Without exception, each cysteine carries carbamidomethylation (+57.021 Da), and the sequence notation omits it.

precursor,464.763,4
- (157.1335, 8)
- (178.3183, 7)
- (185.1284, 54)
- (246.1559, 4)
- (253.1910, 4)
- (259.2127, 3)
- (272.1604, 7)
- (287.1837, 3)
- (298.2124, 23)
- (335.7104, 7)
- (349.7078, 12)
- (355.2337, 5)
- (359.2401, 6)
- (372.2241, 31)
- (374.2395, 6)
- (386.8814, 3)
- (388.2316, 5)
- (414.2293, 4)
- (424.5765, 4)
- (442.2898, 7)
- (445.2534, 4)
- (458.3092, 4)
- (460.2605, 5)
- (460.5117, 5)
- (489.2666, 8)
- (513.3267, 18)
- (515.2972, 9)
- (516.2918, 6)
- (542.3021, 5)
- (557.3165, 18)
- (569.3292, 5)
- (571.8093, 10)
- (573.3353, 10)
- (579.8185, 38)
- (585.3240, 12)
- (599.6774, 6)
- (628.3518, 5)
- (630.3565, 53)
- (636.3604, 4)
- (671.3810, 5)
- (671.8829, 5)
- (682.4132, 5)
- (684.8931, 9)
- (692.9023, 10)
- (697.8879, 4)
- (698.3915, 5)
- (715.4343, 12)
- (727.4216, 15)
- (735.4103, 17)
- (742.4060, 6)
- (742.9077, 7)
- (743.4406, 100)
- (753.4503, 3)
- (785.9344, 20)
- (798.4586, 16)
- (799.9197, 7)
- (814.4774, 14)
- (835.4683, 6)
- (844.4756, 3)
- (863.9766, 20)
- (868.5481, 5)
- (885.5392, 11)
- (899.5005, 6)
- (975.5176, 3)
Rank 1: IKDDLIEMRPIAGTVGK
Reliability: 99%
Competing matches: none found
Modifications: none; Molecular formula: C81H142N22O25S; Calculated mass: 1855.0237 Da; Matched intensity: 40%; Bonds covered: 13 of 16; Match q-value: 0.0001; Order taken from the database: I1-K2, R9-I11
Peak annotations: y11 2+ = 579.8185; c16 2+ = 863.9766; c14 2+ = 785.9344; c15 3+ = 557.3165; c13 2+ = 735.4103; b6 2+ = 349.7078; b5 = 585.3240; c6 = 715.4343; z11 2+ = 571.8093; y13 2+ = 692.9023; z13 2+ = 684.8931; y10 2+ = 515.2972; c4 = 489.2666; z15 2+ = 799.9197; z14 2+ isotope = 742.9077; z14 2+ = 742.4060; c3 = 374.2395; z6 = 516.2918; c15 2+ = 835.4683; precursor-H2O 4+ = 460.2605; precursor-H2O 4+ isotope = 460.5117; b12 2+ = 698.3915; c11 2+ isotope = 671.8829; z12 2+ = 628.3518; c11 2+ = 671.3810; z4 = 388.2316; y12 2+ = 636.3604; b7 2+ = 414.2293; z5 = 445.2534; y12 3+ = 424.5765; c2 = 259.2127; c8 = 975.5176; y11 3+ = 386.8814; c7 = 844.4756; z3 = 287.1837
Another precursor seems to contribute: IAIGDVIAR, 2+, precursor 464.29. Ions: b2 = 185.1284; y2 = 246.1559; b3 = 298.2124; b4 = 355.2337; y3 = 359.2401; y4 = 458.3092; b6 = 569.3292; y5 = 573.3353; y6 = 630.3565; b7 = 682.4132; y7 = 743.4406; b8 = 753.4503; y8 = 814.4774

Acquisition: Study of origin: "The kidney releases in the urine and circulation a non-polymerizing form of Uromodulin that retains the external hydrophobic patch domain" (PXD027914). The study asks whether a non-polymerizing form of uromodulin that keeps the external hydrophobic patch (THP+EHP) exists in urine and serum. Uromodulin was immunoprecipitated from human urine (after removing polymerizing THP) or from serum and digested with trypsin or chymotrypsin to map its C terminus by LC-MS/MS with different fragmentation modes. Conditions of this sample: organism: Homo sapiens; method: Orbitrap Fusion Lumos, trypsin digest, EThcD. Enzyme: trypsin. Dissociation method: EThcD.